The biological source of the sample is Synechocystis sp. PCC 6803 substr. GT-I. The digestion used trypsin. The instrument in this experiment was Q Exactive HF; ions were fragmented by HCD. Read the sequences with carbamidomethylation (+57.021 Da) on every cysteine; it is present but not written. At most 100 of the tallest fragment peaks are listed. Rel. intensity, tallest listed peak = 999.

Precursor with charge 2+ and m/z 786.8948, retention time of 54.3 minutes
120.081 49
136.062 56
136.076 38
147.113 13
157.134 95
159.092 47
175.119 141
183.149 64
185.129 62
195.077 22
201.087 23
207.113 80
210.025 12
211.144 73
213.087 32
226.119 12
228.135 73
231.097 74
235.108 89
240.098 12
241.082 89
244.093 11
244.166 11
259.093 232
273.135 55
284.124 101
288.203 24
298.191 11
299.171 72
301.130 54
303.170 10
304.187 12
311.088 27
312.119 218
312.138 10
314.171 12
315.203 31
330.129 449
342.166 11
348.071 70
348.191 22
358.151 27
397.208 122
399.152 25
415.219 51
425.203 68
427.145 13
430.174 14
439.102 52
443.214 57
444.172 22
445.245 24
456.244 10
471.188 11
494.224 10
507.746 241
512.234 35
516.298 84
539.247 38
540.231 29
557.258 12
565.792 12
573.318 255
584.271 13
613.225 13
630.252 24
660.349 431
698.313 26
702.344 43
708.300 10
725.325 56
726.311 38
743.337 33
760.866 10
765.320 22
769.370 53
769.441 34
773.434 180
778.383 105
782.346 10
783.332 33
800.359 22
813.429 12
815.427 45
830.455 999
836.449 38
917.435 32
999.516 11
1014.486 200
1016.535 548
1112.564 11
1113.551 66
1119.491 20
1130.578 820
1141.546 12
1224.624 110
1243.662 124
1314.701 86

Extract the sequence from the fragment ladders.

Since the precursor at m/z 786.8948 has charge 2+, its neutral mass is 1571.775 Da.

For the y series, read from the C-terminus and start from water plus a proton (19.018):
y1 175.119: +156.101 = R
y2 288.203: +113.084 = L/I
y4 516.298: +228.095 = a gap consistent with D + L/I, or E + V, or M + P, or N + N
y5 573.318: +57.020 = G
y6 660.349: +87.031 = S
y7 773.434: +113.085 = L/I
y8 830.455: +57.021 = G
y9 1016.535: +186.080 = W
y10 1130.578: +114.043 = N
y11 1243.662: +113.084 = L/I
y12 1314.701: +71.039 = A
The whole peptide (MH+) lies 258.08 above the last y ion, matching a gap consistent with E + E

The b-ion series, read from the N-terminus, with a start of 1.007 (one proton):
b2 259.093: +258.086 = a gap consistent with E + E
b3 330.129: +71.036 = A
b4 443.214: +113.085 = L/I
b5 557.258: +114.044 = N
b6 743.337: +186.079 = W
b7 800.359: +57.022 = G

Result: <258.086>ALNWGLSG<228.095>LR, incomplete where a mass is shown. Mass does not tell L from I, so L stands for either.

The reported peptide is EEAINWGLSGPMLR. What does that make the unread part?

EE weighs 258.085, for the gap of 258.086.
PM weighs 228.093, for the gap of 228.095.
Its calculated mass is 1571.777 Da, and the precursor gives 1571.775.

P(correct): 0.99
Fragment ions: [(157.134, "int AI-CO"), (159.092, "Imm-W"), (175.119, "y1+"), (185.129, "int AI"), (201.087, "int EA"), (228.135, "int IN"), (231.097, "a2+"), (241.082, "b2-H2O+"), (259.093, "b2+"), (273.135, "int NW-CO"), (288.203, "y2+"), (299.171, "int AIN"), (301.130, "int NW"), (312.119, "b3-H2O+"), (314.171, "int EAI"), (330.129, "b3+"), (358.151, "int NWG"), (415.219, "a4+"), (425.203, "b4-H2O+"), (443.214, "b4+"), (516.298, "y4+"), (539.247, "b5-H2O+"), (540.231, "b5-NH3+"), (557.258, "b5+"), (565.792, "y10++"), (573.318, "y5+"), (660.349, "y6+"), (725.325, "b6-H2O+"), (726.311, "b6-NH3+"), (743.337, "b6+"), (773.434, "y7+"), (778.383, "precursor-NH3++"), (782.346, "b7-H2O+"), (783.332, "b7-NH3+"), (800.359, "b7+"), (813.429, "y8-NH3+"), (830.455, "y8+"), (999.516, "y9-NH3+"), (1016.535, "y9+"), (1112.564, "y10-H2O+"), (1113.551, "y10-NH3+"), (1130.578, "y10+"), (1243.662, "y11+"), (1314.701, "y12+")]